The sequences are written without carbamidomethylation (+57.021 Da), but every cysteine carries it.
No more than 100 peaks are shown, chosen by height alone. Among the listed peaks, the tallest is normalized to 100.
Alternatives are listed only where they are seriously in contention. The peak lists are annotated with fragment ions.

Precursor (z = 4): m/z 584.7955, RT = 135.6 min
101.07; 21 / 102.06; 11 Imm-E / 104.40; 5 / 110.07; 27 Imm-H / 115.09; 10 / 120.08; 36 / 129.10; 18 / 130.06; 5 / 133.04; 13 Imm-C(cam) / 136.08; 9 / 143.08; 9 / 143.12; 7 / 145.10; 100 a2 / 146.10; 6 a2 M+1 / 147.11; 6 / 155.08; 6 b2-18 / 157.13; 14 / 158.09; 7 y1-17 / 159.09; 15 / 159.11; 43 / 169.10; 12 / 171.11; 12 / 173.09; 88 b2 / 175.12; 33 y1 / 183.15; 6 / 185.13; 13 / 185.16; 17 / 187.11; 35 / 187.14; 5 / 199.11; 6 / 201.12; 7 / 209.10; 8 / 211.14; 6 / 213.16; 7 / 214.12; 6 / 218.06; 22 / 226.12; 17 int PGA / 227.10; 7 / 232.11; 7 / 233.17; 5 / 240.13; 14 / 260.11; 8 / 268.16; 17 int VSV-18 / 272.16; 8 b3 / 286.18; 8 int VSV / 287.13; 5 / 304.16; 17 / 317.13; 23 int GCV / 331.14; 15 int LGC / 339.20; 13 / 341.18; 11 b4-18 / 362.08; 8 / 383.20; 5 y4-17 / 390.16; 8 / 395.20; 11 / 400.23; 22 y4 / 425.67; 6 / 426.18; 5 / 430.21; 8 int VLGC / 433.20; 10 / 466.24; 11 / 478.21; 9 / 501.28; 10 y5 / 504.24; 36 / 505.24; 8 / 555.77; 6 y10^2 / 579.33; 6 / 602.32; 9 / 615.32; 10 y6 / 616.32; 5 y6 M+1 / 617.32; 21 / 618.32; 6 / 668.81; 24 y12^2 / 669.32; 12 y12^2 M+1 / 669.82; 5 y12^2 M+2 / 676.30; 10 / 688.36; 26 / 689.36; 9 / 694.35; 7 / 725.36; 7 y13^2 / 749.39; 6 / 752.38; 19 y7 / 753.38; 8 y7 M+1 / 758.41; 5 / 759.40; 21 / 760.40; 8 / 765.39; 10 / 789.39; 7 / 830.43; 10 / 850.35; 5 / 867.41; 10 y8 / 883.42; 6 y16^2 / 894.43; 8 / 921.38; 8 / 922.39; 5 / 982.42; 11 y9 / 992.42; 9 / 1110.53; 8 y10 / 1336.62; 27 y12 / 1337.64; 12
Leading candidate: TAVSVLGCVLPEKDDHNTPGAR
Conf.: 99%
PTMs: only the fixed ones | Theoretical neutral mass: 2335.1590 Da | Error: -2.6 ppm | Species: Bordetella bronchiseptica | Precursor neutral mass: 2335.153 Da

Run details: organism=Bordetella bronchiseptica. The sample: material: cells; medium: Stainer-Scholte medium. The proteins had been digested by trypsin. The instrument in this experiment was Q Exactive.